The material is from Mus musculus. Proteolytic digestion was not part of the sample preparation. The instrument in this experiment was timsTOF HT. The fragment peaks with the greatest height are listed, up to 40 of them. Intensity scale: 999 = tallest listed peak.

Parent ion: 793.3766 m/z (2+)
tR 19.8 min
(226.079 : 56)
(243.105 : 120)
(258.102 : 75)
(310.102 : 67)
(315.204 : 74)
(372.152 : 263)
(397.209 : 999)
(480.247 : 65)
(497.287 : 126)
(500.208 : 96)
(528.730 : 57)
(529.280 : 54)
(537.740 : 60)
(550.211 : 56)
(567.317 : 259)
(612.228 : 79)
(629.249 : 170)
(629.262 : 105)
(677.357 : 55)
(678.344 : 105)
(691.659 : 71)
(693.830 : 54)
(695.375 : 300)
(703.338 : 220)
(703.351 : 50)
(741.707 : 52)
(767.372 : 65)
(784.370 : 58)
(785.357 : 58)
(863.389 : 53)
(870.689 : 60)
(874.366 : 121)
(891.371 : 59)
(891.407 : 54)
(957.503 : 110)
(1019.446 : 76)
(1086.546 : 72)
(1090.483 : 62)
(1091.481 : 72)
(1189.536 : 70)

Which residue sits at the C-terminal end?
That is tyrosine (Y).

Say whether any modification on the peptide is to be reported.
No, none.

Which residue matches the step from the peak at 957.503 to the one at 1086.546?
The gap comes to 129.043. The residue that fits is glutamate (E), residue mass 129.043.

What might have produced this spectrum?
NQEQEYVQAVKSY (0.99)

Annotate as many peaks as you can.
y3 397.209
y5 567.317
y6 695.375
y8 957.503
y9 1086.546
b2 243.105
b3 372.152
b4 500.208
b5 629.249
b7 891.371
b8 1019.446
b9 1090.483
b10 1189.536
y6-H2O 677.357
y6-NH3 678.344
b2-NH3 226.079
b5-NH3 612.228
b7-NH3 874.366
b12-H2O^2+ 693.830
a7 863.389
p-H2O^2+ 784.370
internal VKS 315.204
internal EQEY 550.211
b9 M+1 1091.481

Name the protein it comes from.
Annexin A1 (Anxa1, P10107), residues 16 to 28.

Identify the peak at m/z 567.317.
m/z: 567.317 | Ion: y5 | Description: the last 5 residues (AVKSY), charge 1+